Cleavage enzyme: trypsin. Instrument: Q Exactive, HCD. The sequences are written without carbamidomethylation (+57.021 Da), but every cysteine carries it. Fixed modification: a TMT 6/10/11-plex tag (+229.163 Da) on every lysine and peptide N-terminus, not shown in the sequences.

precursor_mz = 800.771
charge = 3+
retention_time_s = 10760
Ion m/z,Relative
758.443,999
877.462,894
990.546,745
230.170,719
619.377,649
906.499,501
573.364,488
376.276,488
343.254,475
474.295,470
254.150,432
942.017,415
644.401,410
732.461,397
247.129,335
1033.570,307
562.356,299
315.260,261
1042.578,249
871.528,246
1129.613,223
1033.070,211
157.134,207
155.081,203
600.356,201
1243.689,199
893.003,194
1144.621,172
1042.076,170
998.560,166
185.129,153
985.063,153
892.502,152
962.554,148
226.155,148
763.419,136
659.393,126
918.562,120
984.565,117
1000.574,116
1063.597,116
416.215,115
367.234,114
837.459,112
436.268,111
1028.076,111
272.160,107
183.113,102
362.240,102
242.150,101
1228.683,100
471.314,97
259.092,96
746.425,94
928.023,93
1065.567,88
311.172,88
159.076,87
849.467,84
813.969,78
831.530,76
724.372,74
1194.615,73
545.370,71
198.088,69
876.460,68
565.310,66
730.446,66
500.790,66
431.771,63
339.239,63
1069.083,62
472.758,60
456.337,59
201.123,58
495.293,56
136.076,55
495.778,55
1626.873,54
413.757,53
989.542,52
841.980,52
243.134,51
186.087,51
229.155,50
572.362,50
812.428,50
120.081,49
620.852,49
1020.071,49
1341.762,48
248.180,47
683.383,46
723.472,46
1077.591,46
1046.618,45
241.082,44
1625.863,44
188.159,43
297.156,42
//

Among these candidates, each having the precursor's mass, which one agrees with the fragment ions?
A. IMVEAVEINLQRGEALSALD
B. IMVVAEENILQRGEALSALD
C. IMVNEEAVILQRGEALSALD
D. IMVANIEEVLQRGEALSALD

Answer: D
Matching the b and y ions to the spectrum gives 12 for A, 12 for B, 12 for C and 17 for D.

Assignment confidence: 99%
Peak assignments: 230.170 is intact tag, 247.129 is y2, 254.150 is internal ALS-18, 272.160 is internal ALS, 315.260 is a1, 343.254 is b1, 474.295 is b2, 545.370 is a3, 573.364 is b3, 644.401 is b4, 730.446 is a5, 758.443 is b5, 841.980 is b13^2, 871.528 is b6, 906.499 is b14^2, 942.017 is b15^2, 998.560 is b16^2, 1000.574 is b7, 1033.070 is b17-18^2, 1033.570 is b17-17^2, 1042.076 is b17^2, 1042.578 is b17^2 M+1, 1069.083 is b18-17^2, 1077.591 is b18^2, 1129.613 is b8, 1228.683 is b9, 1341.762 is b10